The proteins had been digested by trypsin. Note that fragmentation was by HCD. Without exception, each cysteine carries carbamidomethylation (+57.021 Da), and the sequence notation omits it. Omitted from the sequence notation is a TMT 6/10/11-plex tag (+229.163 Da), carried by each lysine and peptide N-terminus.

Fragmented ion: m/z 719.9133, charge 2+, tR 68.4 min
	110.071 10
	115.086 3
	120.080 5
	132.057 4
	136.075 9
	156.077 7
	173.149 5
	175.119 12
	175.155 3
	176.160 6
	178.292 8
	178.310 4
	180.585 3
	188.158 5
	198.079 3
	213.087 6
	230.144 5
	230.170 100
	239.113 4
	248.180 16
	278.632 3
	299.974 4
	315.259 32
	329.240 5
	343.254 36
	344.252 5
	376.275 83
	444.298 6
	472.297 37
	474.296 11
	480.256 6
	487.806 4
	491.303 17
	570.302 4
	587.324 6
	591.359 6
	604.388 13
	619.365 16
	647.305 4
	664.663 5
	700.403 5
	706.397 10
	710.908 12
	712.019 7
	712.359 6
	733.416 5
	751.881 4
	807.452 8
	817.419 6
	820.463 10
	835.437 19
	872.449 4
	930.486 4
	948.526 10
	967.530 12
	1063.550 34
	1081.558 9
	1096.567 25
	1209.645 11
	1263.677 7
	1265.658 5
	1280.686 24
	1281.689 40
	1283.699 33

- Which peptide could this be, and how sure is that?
  IEFSELDK (confidence 99%)

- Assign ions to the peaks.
  imm F (120.080); tag ion (230.170); a1 (315.259); b1 (343.254); y1 (376.275); a2 (444.298); b2 (472.297); y2 (491.303); y3 (604.388); b3 (619.365); b4 (706.397); prec-H2O 2+ (710.908); y5 (820.463); b5 (835.437); b6 (948.526); y6 (967.530); b7 (1063.550); y7 (1096.567)

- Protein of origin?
  Phosphomannomutase 1 (PMM1, Q92871, Homo sapiens), residues 151 to 158; it is shared, with other genes numbering 1.

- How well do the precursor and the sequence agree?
  We calculate m/z 719.9133, so the error is 0.0 ppm.